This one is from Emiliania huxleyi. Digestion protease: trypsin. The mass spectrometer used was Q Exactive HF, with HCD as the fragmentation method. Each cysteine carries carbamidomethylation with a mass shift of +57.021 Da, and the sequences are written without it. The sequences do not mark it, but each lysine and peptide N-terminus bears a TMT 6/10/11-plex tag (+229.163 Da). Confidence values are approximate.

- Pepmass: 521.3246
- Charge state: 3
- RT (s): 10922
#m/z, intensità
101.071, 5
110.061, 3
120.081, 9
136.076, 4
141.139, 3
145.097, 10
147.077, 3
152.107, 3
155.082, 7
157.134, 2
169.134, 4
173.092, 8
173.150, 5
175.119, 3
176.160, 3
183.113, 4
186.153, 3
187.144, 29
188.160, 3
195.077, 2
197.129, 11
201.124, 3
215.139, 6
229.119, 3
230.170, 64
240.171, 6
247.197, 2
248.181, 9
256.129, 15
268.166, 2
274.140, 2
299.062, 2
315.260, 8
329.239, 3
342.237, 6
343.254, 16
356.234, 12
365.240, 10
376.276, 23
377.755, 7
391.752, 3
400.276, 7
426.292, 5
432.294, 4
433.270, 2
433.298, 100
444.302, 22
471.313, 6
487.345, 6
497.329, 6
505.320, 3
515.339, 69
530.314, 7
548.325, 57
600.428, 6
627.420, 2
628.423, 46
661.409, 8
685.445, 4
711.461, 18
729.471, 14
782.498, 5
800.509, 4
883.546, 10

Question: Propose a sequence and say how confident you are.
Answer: LTALTATLDGK [confident, 99%]

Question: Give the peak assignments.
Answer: 433.298: y2; 515.339: b3; 230.170: intact tag; 548.325: y3; 628.423: b4; 187.144: internal LT-28; 376.276: y1; 444.302: b2; 711.461: b5-18; 343.254: b1; 256.129: internal TAT-18; 729.471: b5; 197.129: internal LT-18; 145.097: internal TA-28; 883.546: b7-18; 315.260: a1; 173.092: internal TA; 661.409: y4; 155.082: internal TA-18; 530.314: y3-18; 487.345: a3; 497.329: b3-18; 600.428: a4; 215.139: internal LT; 426.292: b2-18; 782.498: b6-18; 800.509: b6; 229.119: internal LD; 201.124: internal LD-28; 274.140: internal TAT

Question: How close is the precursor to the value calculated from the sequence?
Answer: A theoretical m/z of 521.3237 puts the error at +1.7 ppm.